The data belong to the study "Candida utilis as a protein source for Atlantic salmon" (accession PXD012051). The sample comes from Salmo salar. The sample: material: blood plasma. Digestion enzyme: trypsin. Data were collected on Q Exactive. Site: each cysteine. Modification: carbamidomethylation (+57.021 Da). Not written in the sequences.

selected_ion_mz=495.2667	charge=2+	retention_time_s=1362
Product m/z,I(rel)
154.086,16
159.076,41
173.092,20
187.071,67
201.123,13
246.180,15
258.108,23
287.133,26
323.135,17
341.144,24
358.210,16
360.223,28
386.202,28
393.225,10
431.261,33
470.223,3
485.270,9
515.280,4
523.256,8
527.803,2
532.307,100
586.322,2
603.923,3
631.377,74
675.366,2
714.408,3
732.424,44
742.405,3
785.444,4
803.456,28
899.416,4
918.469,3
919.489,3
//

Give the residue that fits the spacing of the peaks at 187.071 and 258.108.
The gap is 71.037, which matches alanine (A), residue mass 71.037.

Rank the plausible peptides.
ADATVTANVK
Confidence: 99%

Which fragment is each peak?
y2 (246.180), y3 (360.223), y4 (431.261), y5 (532.307), y6 (631.377), y7 (732.424), y8 (803.456), b2 (187.071), b3 (258.108), y5-NH3 (515.280), y7-H2O (714.408), y8-H2O (785.444), y8-H2O(2+) (393.225), b4-H2O (341.144), a2 (159.076), internal AT (173.092), internal TV (201.123), internal TAN (287.133), internal VTAN (386.202)

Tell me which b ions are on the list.
b2 and b3.

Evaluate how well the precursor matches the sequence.
Referenced to the computed m/z of 495.2667, the error is -0.1 ppm.

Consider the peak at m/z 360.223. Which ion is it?
The ion observed at m/z 360.223 is y3. It represents the last 3 residues (NVK), charge 1+.